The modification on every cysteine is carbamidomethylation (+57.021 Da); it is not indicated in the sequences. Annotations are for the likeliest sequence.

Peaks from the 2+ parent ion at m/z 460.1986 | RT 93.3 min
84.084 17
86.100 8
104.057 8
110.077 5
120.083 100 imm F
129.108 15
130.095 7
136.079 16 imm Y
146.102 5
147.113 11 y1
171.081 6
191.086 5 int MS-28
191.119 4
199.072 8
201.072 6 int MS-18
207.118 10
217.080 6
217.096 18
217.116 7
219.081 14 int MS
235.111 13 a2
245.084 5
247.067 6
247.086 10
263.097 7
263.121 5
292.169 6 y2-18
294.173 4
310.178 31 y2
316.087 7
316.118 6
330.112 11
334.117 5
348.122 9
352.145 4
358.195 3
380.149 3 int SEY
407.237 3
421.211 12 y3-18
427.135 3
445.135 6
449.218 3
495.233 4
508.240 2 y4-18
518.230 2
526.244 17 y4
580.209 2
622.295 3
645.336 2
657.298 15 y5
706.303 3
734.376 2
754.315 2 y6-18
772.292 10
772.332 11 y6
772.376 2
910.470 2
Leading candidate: FDMSEYK 98%
Monoisotopic mass: 918.3793 Da
Measured neutral mass: 918.383 Da

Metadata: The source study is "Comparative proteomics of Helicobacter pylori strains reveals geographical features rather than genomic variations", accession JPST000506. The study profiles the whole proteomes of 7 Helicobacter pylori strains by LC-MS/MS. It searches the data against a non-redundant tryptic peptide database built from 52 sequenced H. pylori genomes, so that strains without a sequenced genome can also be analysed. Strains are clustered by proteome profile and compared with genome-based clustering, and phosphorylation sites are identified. Conditions of this sample: organism: Helicobacter pylori. The proteins underwent trypsin digestion.